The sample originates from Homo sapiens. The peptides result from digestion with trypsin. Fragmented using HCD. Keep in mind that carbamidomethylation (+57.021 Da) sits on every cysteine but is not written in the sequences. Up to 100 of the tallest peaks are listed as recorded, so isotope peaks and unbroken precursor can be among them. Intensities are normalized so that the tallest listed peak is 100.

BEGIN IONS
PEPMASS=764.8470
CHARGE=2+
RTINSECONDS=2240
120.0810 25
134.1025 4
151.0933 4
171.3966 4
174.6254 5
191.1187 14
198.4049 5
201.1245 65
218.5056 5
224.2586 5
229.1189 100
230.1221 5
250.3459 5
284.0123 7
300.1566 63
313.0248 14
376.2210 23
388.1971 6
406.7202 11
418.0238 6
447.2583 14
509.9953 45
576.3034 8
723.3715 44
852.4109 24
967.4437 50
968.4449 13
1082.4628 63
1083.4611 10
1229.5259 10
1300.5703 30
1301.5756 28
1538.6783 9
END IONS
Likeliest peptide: VEAFDN[Deamidated]EFEATQK [0.99]
PTMs: deamidation on N6; Calculated mass: 1527.6729 Da
Ions assigned: y3+ = 376.2210; y4+ = 447.2583; y5+ = 576.3034; y6+ = 723.3715; y7+ = 852.4109; y8+ = 967.4437; y9+ = 1082.4628; y10+ = 1229.5259; y11+ = 1300.5703; b2+ = 229.1189; b3+ = 300.1566; a2+ = 201.1245; imm(F) = 120.0810; b2+ iso1 = 230.1221; y8+ iso1 = 968.4449; y9+ iso1 = 1083.4611; y11+ iso1 = 1301.5756